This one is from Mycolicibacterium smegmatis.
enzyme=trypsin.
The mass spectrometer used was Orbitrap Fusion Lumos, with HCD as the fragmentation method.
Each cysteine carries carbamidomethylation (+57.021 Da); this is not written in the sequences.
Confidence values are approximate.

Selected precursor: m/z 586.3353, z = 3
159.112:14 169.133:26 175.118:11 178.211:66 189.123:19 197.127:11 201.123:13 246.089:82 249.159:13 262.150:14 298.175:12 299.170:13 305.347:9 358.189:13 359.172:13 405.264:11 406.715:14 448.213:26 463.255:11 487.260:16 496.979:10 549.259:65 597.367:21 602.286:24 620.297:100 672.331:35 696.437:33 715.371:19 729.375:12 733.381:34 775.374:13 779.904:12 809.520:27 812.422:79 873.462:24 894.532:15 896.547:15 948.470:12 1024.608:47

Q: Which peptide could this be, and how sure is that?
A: VLREVVLSQLATGESR, very high

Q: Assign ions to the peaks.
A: 175.118 (y1); 262.150 (y2); 448.213 (y4); 549.259 (y5); 620.297 (y6); 733.381 (y7); 948.470 (y9); 597.367 (b5); 696.437 (b6); 809.520 (b7); 405.264 (b7^2); 896.547 (b8); 1024.608 (b9); 602.286 (y6-H2O); 715.371 (y7-H2O); 358.189 (y7-H2O^2); 201.123 (int(LS))

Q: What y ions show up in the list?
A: y1, y2, y4, y5, y6, y7 and y9.

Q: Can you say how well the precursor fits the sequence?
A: Error in ppm: -0.1 (calculated m/z 586.3354).

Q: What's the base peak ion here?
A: m/z 620.297 = y6; the last 6 residues (ATGESR), charge 1+.